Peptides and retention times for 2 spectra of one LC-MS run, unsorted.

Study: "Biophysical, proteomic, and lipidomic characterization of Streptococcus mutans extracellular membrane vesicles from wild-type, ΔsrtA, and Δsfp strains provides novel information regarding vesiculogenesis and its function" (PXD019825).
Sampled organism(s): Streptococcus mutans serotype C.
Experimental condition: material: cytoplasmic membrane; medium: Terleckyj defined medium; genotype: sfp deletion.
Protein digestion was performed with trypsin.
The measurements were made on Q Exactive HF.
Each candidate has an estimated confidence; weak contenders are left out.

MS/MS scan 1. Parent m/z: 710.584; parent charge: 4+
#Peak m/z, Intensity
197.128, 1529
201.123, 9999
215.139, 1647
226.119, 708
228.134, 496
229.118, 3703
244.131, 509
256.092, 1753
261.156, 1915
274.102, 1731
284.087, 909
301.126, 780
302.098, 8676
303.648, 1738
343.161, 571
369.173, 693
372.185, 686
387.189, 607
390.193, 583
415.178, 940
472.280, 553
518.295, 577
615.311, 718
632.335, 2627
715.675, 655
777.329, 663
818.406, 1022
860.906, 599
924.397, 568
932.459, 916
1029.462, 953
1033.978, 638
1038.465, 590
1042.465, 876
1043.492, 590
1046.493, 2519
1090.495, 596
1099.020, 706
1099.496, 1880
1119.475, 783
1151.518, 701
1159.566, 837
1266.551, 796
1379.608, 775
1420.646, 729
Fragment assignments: 201.123 int ID-CO, 228.134 int IN, 229.118 int ID, 244.131 y2-NH3, 261.156 y2, 274.102 a3, 284.087 b3-H2O, 301.126 int HY, 302.098 b3, 343.161 int DIN, 372.185 y3-H2O, 390.193 y3, 415.178 b4, 518.295 y4, 615.311 y5-NH3, 632.335 y5, 818.406 y6, 860.906 y13^2+, 932.459 y7, 1029.462 y8-NH3, 1046.493 y8, 1090.495 y17-NH3^2+, 1099.020 y17^2+, 1119.475 b10, 1159.566 y9
Sequence: N[+0.9840]GEIDINSFQHYNFLNNWNKENK
Conf.: high
Other possibilities: n/a
tR = 100.1 min

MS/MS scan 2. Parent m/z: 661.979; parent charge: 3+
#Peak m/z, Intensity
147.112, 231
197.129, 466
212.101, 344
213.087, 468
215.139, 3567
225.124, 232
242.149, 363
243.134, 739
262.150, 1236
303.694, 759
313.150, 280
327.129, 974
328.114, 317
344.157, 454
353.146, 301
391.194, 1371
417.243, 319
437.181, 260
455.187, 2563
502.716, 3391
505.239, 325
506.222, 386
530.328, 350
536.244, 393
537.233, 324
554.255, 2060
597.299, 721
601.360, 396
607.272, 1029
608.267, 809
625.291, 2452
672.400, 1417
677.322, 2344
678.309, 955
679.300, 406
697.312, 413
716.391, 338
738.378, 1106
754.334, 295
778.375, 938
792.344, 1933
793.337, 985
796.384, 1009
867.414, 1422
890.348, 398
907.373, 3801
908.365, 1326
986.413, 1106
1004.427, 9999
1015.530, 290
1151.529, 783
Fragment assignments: 213.087 int PD, 215.139 a2, 225.124 b2-H2O, 243.134 b2, 262.150 y2, 327.129 int PND, 391.194 y3, 455.187 int PDGGQ, 502.716 y9^2+, 506.222 y4, 554.255 int PDGGQV, 607.272 y5, 678.309 y6, 679.300 b7-H2O, 697.312 b7, 778.375 b8-H2O, 793.337 y7, 796.384 b8, 867.414 b9, 890.348 y8-NH3, 907.373 y8, 986.413 y9-H2O, 1004.427 y9
Sequence: EIPDGGQVAIPNDATN[+0.9840]ESR
Conf.: high
Other possibilities: EIPDGGQVAIPN[+0.9840]DATNESR (very low)
The peaks do not settle the modification site.
tR = 59.8 min